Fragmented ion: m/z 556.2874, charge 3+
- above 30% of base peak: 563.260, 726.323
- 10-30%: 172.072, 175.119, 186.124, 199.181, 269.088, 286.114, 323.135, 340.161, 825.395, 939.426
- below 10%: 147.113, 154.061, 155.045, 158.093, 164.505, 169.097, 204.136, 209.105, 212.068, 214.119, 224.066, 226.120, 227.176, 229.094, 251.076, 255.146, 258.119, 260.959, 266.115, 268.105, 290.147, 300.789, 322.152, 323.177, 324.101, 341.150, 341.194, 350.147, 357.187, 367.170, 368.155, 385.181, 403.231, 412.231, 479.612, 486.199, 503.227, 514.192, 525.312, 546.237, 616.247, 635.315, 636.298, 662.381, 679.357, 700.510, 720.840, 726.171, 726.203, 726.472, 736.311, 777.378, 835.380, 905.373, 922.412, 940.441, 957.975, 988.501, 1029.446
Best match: LLNNSHYYHLAHGK
Reliability: 99%
Modifications: none
Calculated mass: 1665.8376 Da
Precursor mass error: +1.7 ppm
Matched intensity: 24%
Backbone bonds with an ion: 9 of 13
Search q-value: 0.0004
Source protein: Dihydrolipoyl dehydrogenase, mitochondrial (Dld, Q6P6R2)
Organism: Rattus norvegicus
Measured neutral mass: 1665.840 Da
Residues the ladder does not order: N3-H6
Identified fragments:
147.11 y1
204.14 y2
341.19 y3
412.23 y4
525.31 y5
662.38 y6
988.50 y8
720.84 y12++
777.38 y13++
227.18 b2
679.36 b6
186.12 y2-H2O
323.18 y6-NH3++
825.40 b7-NH3
563.26 b9-NH3++
199.18 a2

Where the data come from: Species of origin: Rattus norvegicus. Experimental condition: strain: Sprague-Dawley; material: liver; treatment: none (standard diet alone); dose: 0 mg/kg body weight; medium: standard diet; time: 12 weeks. Proteins were proteolysed with trypsin. The instrument was Q Exactive, and the fragmentation method was HCD.